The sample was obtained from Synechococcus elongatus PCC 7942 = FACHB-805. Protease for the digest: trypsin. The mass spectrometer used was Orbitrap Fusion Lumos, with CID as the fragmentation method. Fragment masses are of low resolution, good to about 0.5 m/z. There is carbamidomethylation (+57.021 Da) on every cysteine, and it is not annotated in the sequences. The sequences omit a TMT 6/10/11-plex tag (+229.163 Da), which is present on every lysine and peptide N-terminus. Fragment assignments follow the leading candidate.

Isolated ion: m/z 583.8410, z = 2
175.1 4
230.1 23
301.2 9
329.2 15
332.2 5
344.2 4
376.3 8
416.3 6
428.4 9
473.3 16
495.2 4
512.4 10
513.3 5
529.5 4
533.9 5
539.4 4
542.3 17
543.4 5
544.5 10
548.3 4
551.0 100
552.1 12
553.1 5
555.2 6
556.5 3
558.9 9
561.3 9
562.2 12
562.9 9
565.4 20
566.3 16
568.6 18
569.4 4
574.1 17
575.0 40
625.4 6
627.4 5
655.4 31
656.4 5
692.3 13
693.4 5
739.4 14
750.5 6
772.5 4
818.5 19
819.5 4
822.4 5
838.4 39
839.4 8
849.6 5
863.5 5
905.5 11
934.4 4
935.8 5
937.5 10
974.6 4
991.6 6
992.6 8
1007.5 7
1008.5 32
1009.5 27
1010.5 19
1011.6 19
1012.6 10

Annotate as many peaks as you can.
175.1 = y1; 301.2 = a1; 329.2 = b1; 332.2 = y3-NH3; 428.4 = b2; 495.2 = y4-NH3; 512.4 = y4; 542.3 = b3; 543.4 = b3 isotope; 575.0 = precursor-H2O²⁺; 625.4 = y5; 627.4 = a4; 655.4 = b4; 656.4 = b4 isotope; 739.4 = y6; 818.5 = b5; 819.5 = b5 isotope; 838.4 = y7; 839.4 = y7 isotope; 905.5 = b6; 974.6 = b7-H2O; 992.6 = b7

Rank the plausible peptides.
1. VVNIYSSR: 99%